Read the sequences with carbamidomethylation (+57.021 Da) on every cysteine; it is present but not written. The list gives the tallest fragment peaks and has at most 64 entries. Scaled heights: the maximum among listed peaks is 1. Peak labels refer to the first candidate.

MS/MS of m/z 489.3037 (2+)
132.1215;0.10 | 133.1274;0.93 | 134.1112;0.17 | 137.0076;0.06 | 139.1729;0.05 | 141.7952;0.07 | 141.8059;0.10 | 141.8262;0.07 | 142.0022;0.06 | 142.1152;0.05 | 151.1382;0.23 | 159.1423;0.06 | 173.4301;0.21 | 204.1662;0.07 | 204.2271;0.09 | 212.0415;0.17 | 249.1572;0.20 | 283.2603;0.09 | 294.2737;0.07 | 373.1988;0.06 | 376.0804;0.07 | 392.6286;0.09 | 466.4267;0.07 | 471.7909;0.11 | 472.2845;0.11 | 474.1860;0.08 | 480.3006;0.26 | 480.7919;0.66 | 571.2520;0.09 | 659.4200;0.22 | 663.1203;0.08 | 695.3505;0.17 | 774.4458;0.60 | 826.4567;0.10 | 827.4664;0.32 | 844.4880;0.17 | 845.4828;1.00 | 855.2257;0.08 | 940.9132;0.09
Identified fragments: y1 +K(+4) at 151.1382; y2 +K(+4) at 283.2603; y6 at 659.4200; y7 +D at 774.4458; y8 +A at 845.4828; b2 +K(+4)A at 204.1662; b7 at 695.3505; b8 +K(+4) at 827.4664; y1-18 at 133.1274; y1-17 at 134.1112; p-18^2+ at 480.3006; p-17^2+ at 480.7919
Peptide matches:
1) K(+4)ADSSTTK(+4)K(+4) 99%
Chemical formula: C39H60[2H]12N12O16 | Precursor mass error: -1.4 ppm | Intensity explained: 65% | Bonds covered: 5 of 8 | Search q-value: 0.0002 | From protein: Protein DEK (DEK, P35659) | Protein positions: 284-292 | Organism: Homo sapiens | Order not shown by the fragments: S4-T7

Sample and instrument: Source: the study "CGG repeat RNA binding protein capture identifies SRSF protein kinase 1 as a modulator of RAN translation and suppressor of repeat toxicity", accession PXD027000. The sample was sourced from Homo sapiens. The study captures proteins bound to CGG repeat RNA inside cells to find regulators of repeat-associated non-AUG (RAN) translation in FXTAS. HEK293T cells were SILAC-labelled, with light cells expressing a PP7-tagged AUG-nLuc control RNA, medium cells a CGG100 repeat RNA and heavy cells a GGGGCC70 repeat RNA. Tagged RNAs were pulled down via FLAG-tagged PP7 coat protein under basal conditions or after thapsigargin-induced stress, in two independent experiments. Triplex SILAC HEK293T, PP7-tagged RNA baits captured with PCP-3xFLAG on M2 FLAG beads; on-bead DTT reduction and trypsin digestion; 50 cm PepMap C18 nano-LC, 180 min gradient; Orbitrap Fusion. Sample details: strain: HEK293T; material: cells; extract: FLAG pull-down of PP7-tagged RNA. The enzyme used for digestion was trypsin. Recorded with HCD fragmentation (instrument: Orbitrap Fusion).